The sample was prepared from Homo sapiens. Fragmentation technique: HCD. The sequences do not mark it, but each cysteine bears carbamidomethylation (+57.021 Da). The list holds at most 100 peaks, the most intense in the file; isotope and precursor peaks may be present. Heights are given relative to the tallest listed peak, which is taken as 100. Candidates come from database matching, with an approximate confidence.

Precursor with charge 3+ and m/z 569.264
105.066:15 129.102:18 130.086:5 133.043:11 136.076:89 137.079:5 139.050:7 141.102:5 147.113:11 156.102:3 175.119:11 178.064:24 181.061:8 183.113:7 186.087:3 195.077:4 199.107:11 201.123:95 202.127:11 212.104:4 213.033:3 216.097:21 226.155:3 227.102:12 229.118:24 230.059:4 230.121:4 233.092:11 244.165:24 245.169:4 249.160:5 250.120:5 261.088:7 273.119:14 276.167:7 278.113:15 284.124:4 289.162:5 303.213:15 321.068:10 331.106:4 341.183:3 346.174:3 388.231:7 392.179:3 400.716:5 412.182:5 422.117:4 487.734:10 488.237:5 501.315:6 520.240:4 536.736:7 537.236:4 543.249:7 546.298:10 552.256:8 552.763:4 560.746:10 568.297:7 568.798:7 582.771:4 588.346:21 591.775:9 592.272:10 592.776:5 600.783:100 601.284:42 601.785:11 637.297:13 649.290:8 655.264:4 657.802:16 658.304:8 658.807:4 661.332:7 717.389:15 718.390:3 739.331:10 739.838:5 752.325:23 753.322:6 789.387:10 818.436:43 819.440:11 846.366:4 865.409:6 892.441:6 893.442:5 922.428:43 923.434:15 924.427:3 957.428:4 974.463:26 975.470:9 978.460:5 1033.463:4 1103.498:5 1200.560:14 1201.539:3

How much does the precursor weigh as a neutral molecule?
From (m/z − 1.00728) × 3 we get 1704.770 Da.

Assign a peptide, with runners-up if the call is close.
DLYNPEGQQDQDRK, 0.99

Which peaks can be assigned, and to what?
600.783 y10²⁺ | 201.123 a2 | 136.076 imm Y | 601.284 y10²⁺ 13C | 974.463 y8 | 229.118 b2 | 129.102 y1-H2O | 657.802 y11²⁺ | 303.213 y2 | 278.113 int(YN) | 1200.560 y10 | 227.102 int(PE) | 202.127 a2 13C | 601.785 y10²⁺ 13C2 | 147.113 y1 | 199.107 int(PE-CO) | 546.298 y4 | 592.272 y10-NH3²⁺ | 789.387 y6 | 739.331 y12²⁺ | 487.734 y8²⁺ | 975.470 y8 13C | 591.775 y10-H2O²⁺ | 658.304 y11²⁺ 13C | 552.256 y9²⁺ | 649.290 y11-NH3²⁺ | 661.332 y5 | 543.249 y9-H2O²⁺ | 488.237 y8²⁺ 13C | 739.838 y12²⁺ 13C | 137.079 imm Y 13C | 250.120 int(YN-CO) | 130.086 y1-NH3 | 592.776 y10-NH3²⁺ 13C | 1103.498 y9 | 412.182 int(PEGQ) | 658.807 y11²⁺ 13C2 | 957.428 y8-NH3 | 655.264 int(PEGQQD) | 284.124 int(PEG) | 212.104 int(NP) | 230.121 b2 13C | 552.763 y9²⁺ 13C | 392.179 b3 | 186.087 int(GQ)

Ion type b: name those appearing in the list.
b2 and b3.